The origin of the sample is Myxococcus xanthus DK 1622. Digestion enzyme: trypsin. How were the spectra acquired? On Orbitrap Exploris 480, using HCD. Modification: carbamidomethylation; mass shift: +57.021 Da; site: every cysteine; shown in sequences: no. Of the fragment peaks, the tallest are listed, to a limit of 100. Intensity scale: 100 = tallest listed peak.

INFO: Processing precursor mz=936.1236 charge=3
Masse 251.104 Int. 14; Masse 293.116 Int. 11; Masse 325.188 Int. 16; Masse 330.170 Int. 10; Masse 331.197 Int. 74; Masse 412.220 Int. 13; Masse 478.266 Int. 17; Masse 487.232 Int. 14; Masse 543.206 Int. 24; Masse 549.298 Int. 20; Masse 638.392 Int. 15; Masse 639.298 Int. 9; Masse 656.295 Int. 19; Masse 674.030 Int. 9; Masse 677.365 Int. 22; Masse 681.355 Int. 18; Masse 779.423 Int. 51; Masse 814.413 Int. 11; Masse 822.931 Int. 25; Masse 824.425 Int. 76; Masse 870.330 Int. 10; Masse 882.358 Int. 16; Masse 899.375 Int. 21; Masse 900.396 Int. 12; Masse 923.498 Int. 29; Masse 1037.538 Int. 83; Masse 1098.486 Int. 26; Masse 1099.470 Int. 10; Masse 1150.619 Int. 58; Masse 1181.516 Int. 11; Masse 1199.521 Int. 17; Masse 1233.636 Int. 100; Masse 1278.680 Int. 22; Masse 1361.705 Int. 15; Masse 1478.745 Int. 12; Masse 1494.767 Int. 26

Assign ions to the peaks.
251.104: b_2
331.197: y_3
478.266: y_4
543.206: b_4
549.298: y_5
656.295: b_5
677.365: y_6
681.355: y_12-H2O 2+
824.425: y_7
882.358: b_7-NH3
899.375: b_7
923.498: y_8
1037.538: y_9
1098.486: b_9
1150.619: y_10
1181.516: b_10-H2O
1199.521: b_10
1278.680: y_11
1361.705: y_12-H2O
1494.767: y_13

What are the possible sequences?
YSYELNEAQTLDTQLNVFQAFSPK, secure

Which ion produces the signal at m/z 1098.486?
The m/z 1098.486 peak is b_9, meaning the first 9 residues (YSYELNEAQ), charge 1+.